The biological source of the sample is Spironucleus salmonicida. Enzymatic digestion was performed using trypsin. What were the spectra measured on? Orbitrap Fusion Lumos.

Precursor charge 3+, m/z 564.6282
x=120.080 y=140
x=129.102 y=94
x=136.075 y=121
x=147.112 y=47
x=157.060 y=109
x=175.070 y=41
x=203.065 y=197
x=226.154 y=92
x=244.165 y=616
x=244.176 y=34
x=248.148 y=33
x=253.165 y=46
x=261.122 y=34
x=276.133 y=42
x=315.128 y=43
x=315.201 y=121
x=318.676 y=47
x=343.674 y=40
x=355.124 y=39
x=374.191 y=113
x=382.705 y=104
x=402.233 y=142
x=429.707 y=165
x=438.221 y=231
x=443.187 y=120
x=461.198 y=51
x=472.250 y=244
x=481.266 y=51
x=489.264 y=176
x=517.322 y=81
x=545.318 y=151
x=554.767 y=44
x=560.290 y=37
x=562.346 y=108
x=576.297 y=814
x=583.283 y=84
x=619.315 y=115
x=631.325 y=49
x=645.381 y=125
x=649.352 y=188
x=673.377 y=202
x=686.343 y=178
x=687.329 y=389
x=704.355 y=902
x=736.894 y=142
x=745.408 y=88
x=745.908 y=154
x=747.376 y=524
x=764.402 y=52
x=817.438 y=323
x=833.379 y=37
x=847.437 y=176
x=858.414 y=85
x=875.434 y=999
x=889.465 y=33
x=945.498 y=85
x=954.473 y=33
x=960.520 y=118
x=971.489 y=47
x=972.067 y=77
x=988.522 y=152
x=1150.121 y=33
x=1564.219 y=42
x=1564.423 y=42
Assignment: SDLRFQQIQSSSAPK
Chance of being right: 99%
Error: -0.6 ppm
Matched intensity: 79%
Bond coverage: 12 of 14
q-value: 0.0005
Species: Spironucleus salmonicida
Neutral mass: 1690.863 Da
Stretches of unproven order: S1-D2, L3-R4
Identified fragments:
ion	m/z
immonium F	120.08
y1-H2O	129.10
y1	147.11
a2	175.07
b2	203.07
y2-H2O	226.15
y2	244.17
FQ internal	276.13
y3	315.20
y7-H2O²⁺	343.67
b6²⁺	374.19
y4	402.23
b7-NH3²⁺	429.71
b7²⁺	438.22
b4	472.25
y5	489.26
LRFQ internal	545.32
RFQQ internal	560.29
y6	576.30
b5	619.32
y7-H2O	686.34
y7-NH3	687.33
y7	704.36
y13-NH3²⁺	736.89
y13²⁺	745.41
y13²⁺ M+1	745.91
b6	747.38
y8	817.44
a7	847.44
b7-NH3	858.41
b7	875.43
y9	945.50
a8	960.52
b8-NH3	971.49
b8	988.52